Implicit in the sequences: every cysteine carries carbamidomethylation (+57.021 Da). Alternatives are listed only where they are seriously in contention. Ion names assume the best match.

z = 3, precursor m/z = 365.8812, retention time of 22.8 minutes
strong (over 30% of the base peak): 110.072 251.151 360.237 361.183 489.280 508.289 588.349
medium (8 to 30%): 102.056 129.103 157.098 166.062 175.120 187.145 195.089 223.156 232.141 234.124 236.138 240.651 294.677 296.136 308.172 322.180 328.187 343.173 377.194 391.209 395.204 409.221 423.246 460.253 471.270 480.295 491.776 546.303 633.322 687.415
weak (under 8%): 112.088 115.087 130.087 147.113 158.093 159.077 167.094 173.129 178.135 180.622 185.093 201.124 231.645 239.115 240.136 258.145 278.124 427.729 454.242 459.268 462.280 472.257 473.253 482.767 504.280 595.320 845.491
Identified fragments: y1+ +K (147.11), y3+ +GR (360.24), y3++ (180.62), y4+ +E (489.28), y5+ +V (588.35), y5++ (294.68), y6+ +V (687.42), y8+ +GT (845.49), y8++ (423.25), y9++ +H (491.78), y9+++ (328.19), b2+ +LH (251.15), b3+ +G (308.17), b4+ +T (409.22), b5+ +V (508.29), y1-H2O+ (129.10), y1-NH3+ (130.09), y4-H2O+ (471.27), y4-NH3+ (472.26), y4-H2O++ (236.14), y9-H2O++ (482.77), b4-H2O+ (391.21), a2+ (223.16), a5+ (480.30), int. GT (159.08), int. HG-CO (167.09), int. TV-CO (173.13), int. HG (195.09), int. TV (201.12), int. GTV-H2O (240.14), int. GTV (258.15), int. HGT-H2O (278.12), int. HGT (296.14), int. EGR (343.17), int. HGTV (395.20), E immonium (102.06), H immonium (110.07), R-NH3 immonium (112.09)
What it could be:
1) LHGTVVEGRK (prob. 99%)
Modifications: none | Monoisotopic mass: 1094.6196 Da | Precursor error: +1.9 ppm | Bonds covered: 8 of 9 | Neutral mass: 1094.622 Da | Stretches of unproven order: G8-R9

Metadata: Sample from Homo sapiens. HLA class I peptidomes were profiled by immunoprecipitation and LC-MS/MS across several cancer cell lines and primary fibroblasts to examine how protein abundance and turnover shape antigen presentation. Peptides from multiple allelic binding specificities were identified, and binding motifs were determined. Recorded for this sample: material: cells; extract: HLA class I bound peptides (immunoprecipitation); fraction: SCX fraction 3. Which fragmentation method? HCD.